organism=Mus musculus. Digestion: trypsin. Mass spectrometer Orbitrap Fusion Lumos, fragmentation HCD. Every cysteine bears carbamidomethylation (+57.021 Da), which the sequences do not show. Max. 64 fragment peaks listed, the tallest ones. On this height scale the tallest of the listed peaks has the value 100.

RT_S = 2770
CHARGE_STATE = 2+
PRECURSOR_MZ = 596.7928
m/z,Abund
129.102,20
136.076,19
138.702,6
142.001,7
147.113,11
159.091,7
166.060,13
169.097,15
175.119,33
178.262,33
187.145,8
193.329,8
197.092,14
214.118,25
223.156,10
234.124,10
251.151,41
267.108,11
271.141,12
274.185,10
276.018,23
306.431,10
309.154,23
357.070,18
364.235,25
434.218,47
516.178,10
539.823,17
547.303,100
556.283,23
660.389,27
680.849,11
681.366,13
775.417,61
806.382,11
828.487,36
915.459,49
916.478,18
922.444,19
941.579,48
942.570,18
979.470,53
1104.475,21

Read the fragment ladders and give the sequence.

Precursor at m/z 596.7928 and 2+, hence neutral mass 1191.571 Da.

The y series goes from the C-terminus, and its starting value is water plus a proton (19.018):
y1 175.119: +156.101 = R
y2 274.185: +99.066 = V
y3 434.218: +160.033 = C(+57.02)
y4 547.303: +113.085 = L/I
y5 660.389: +113.086 = L/I
y6 775.417: +115.028 = D
y7 922.444: +147.027 = M(+15.99)
y8 979.470: +57.026 = G
Subtract the last y ion from the whole peptide (MH+): 213.11 = a gap that may be G + R, or N + V (this step gives no order)

Stepping through the b ions from the N-terminus, beginning from a proton (1.007):
b2 214.118: +213.111 = a gap that may be G + R, or N + V (this step gives no order)
b3 271.141: +57.023 = G

Partial sequence: (213.111 Da)GM[+15.9949]DLLCVR. I and L are not distinguished.

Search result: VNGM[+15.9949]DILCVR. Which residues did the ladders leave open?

The gap of 213.111 is VN, calculated 213.111.
Calculated mass 1191.574 Da; observed 1191.571 Da.

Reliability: near certain
Peak labels: y1 = 175.119 | b2-NH3 = 197.092 | b2 = 214.118 | b3 = 271.141 | y2 = 274.185 | y3 = 434.218 | b5-NH3 = 516.178 | y4 = 547.303 | y5 = 660.389 | y6 = 775.417 | y7 = 922.444 | y8 = 979.470